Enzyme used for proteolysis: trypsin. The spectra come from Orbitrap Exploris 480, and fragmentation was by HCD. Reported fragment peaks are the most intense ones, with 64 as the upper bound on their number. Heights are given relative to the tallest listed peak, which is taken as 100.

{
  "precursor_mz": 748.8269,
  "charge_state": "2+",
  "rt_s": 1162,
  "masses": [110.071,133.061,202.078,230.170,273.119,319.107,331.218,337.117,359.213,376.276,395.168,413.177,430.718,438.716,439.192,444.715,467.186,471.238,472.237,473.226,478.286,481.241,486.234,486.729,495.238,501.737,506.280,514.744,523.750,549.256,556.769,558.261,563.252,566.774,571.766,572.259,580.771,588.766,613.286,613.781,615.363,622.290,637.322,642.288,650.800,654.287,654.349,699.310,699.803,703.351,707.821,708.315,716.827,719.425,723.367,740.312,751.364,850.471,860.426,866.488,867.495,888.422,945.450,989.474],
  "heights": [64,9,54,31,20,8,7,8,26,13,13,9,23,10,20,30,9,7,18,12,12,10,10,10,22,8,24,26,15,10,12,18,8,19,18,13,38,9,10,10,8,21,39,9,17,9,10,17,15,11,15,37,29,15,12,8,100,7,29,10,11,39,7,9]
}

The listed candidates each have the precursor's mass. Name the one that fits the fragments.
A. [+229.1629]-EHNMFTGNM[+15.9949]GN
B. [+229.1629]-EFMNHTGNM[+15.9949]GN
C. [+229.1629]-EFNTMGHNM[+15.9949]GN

B.

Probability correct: 0.99
Assignments:
  110.071 imm H
  133.061 y1+
  230.170 cleaved tag
  273.119 y3-CH4SO+
  319.107 y3-H2O+
  331.218 a1+
  337.117 y3+
  359.213 b1+
  444.715 b5++
  478.286 a2+
  486.234 b6-H2O++
  486.729 b6-NH3++
  495.238 b6++
  506.280 b2+
  514.744 b7-H2O++
  523.750 b7++
  571.766 b8-H2O++
  572.259 b8-NH3++
  580.771 b8++
  637.322 b3+
  654.287 b9++
  716.827 precursor-CH4SO++
  723.367 a4+
  740.312 precursor-NH3++
  751.364 b4+
  860.426 a5+
  888.422 b5+
  989.474 b6+